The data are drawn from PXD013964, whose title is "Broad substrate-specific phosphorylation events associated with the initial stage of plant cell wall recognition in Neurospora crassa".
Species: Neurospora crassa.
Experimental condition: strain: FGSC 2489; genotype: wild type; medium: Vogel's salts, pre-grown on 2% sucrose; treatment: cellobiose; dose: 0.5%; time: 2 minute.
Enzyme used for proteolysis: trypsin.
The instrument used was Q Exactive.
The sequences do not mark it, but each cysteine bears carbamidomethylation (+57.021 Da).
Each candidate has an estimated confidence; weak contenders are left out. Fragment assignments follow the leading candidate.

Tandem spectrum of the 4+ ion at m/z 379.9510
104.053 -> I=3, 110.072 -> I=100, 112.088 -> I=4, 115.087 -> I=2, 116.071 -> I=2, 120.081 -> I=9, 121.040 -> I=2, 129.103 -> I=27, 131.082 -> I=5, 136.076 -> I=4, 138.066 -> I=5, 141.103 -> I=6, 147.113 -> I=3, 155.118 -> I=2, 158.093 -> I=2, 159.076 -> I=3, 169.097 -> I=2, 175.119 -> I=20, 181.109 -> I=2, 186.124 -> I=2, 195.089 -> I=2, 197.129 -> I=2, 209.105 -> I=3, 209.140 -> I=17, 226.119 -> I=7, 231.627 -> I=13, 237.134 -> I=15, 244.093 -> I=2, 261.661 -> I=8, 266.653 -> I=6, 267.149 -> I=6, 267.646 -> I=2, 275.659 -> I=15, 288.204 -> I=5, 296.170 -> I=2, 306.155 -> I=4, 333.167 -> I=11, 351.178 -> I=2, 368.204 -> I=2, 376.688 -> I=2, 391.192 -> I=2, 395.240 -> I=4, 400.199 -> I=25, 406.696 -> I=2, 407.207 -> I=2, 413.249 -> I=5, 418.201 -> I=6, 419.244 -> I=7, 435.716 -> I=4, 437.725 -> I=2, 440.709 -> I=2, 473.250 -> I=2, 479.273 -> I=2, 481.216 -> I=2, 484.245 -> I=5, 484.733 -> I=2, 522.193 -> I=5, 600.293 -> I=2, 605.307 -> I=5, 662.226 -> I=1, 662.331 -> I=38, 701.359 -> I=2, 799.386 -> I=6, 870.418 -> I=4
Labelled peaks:
y1 +R: 175.119
y2 +L: 288.204
y3 +M: 419.244
y5 +GE: 605.307
y6 +G: 662.331
y7 +H: 799.386
y7^2: 400.199
y8 +A: 870.418
y8^2: 435.716
y9^2 +P: 484.245
b2 +HV: 237.134
b3 +N: 351.178
b4 +K: 479.273
b5^2 +A: 275.659
y1-NH3: 158.093
y7-H2O^2: 391.192
b3-H2O: 333.167
b4-NH3^2: 231.627
b5-H2O^2: 266.653
b5-NH3^2: 267.149
a2: 209.140
AP-CO internal: 141.103
AP internal: 169.097
AH-CO internal: 181.109
HG internal: 195.089
AH internal: 209.105
GGE internal: 244.093
PAH internal: 306.155
VNKA internal: 413.249
Imm-M: 104.053
Imm-H: 110.072
Imm-R-NH3: 112.088
Hits:
1. HVNKAPAHGGEMLR (confidence 99%)
Mods: none | Elemental formula: C64H105N23O18S | Theoretical neutral mass: 1515.7729 Da | Precursor mass error: +1.3 ppm | Intensity explained: 74% | Bond coverage: 11 of 13 | From protein: Fimbrin (fim, Q7RVP7) | Taxon: Neurospora crassa | Observed mass: 1515.775 Da | Order not fixed by the main ion series: H1-V2, G10-E11